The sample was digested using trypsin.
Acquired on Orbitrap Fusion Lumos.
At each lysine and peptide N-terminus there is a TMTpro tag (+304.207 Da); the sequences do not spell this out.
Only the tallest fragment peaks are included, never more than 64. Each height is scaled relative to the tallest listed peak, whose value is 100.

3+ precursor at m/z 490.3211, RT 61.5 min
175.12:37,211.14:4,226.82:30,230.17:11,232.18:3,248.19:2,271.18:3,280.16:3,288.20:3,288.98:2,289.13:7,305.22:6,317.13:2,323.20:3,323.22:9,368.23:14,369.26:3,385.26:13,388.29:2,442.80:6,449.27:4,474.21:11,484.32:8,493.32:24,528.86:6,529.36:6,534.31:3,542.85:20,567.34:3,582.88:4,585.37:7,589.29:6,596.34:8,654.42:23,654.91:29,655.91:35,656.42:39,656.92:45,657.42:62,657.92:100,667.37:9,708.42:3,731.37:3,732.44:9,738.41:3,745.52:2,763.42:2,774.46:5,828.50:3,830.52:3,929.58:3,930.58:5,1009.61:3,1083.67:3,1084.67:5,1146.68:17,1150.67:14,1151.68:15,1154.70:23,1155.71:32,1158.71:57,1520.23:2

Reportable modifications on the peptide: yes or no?
The answer is no.

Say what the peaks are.
y1	175.12
b3^2+	493.32
b4^2+	542.85
y3-17	368.23
y3	385.26
y6	732.44
y4	484.32
y5	585.37
whole tag	305.22
b2^2+	442.80
y2	288.20
b1^2+	369.26
y2-17	271.18

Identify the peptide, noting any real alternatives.
KFTVPLR (99%)